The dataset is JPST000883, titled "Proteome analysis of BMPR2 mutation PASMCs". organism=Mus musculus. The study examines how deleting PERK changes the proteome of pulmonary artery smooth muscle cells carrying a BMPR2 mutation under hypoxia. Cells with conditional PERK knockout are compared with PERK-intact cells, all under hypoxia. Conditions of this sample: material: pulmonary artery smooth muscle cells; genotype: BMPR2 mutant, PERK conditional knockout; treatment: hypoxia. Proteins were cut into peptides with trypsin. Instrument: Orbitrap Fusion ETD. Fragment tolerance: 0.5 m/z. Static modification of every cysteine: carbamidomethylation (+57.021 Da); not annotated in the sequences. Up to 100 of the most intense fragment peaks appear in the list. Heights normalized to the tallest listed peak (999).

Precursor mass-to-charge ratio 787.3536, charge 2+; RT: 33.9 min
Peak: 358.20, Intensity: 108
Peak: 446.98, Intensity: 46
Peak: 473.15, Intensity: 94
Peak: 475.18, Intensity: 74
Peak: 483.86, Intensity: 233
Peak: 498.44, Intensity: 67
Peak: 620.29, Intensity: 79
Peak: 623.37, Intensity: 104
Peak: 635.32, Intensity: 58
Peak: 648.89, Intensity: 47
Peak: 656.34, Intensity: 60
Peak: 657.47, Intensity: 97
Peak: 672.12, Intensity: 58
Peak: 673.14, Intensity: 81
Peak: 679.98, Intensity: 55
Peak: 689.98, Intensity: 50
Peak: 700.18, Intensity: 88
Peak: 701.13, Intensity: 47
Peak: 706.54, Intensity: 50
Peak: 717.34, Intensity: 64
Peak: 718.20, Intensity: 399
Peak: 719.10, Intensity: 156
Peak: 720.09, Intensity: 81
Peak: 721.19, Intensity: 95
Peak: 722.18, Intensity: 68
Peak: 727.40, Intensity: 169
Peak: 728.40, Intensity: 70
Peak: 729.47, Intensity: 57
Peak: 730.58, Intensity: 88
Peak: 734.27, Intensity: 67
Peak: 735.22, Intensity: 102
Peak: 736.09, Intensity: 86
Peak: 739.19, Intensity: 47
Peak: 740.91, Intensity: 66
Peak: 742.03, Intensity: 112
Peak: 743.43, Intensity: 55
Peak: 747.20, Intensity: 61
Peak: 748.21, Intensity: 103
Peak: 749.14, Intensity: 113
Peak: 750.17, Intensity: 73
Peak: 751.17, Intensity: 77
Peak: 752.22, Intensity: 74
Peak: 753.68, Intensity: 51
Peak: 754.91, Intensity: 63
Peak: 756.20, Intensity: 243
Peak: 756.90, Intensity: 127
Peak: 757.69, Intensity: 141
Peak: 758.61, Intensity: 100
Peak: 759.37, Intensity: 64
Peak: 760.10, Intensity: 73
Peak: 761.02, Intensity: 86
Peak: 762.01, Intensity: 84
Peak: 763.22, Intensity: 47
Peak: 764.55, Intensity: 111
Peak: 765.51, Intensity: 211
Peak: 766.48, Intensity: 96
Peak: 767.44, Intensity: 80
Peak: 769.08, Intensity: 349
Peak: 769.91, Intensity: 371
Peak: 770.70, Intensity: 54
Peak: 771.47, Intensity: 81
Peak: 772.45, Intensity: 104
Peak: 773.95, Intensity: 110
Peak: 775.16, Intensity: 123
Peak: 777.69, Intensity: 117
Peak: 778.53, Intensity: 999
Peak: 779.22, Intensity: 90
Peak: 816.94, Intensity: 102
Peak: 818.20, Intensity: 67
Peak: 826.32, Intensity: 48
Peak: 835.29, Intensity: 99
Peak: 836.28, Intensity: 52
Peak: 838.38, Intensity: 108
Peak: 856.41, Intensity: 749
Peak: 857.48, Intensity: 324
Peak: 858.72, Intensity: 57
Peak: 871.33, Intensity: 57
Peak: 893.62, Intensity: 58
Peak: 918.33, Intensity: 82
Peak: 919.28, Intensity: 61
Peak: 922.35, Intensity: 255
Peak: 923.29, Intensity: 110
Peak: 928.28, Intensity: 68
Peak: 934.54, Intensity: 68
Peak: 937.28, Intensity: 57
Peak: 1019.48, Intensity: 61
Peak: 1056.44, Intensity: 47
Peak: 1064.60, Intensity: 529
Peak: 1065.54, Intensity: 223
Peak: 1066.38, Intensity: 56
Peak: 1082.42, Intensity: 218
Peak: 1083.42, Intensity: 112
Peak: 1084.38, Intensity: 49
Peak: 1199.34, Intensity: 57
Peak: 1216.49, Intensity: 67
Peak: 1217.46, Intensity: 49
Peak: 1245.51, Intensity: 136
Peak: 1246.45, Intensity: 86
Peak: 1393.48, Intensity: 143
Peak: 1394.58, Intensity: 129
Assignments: y(4)+ = 358.20, y(5)+ +D = 473.15, y(6)+ +F = 620.29, y(9)+ +SNT = 922.35, y(10)+ +C = 1082.42, y(11)+ +Y = 1245.51, y(11)++ = 623.37, b(6)+ = 739.19, b(10)+ = 1216.49, b(4)-NH3+ = 475.18, b(5)-NH3+ = 635.32, b(8)-NH3+ = 937.28, b(10)-NH3+ = 1199.34, y(7)+ or b(6)-H2O+ = 721.19, y(8)+ or b(7)-H2O+ = 835.29, p-H2O++ = 778.53, y(9)+ isotope = 923.29, b(10)+ isotope = 1217.46, y(11)+ isotope = 1246.45
Putative peptide: QSLYCSNTFDGPGK 99%
Mods: only the fixed ones; Theoretical neutral mass: 1572.6879 Da; Share of listed intensity explained: 23%; Bonds covered: 7 of 13; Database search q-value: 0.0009; Taxon: Mus musculus; Order not fixed by the main ion series: Q1-L3, N7-T8, G11-K14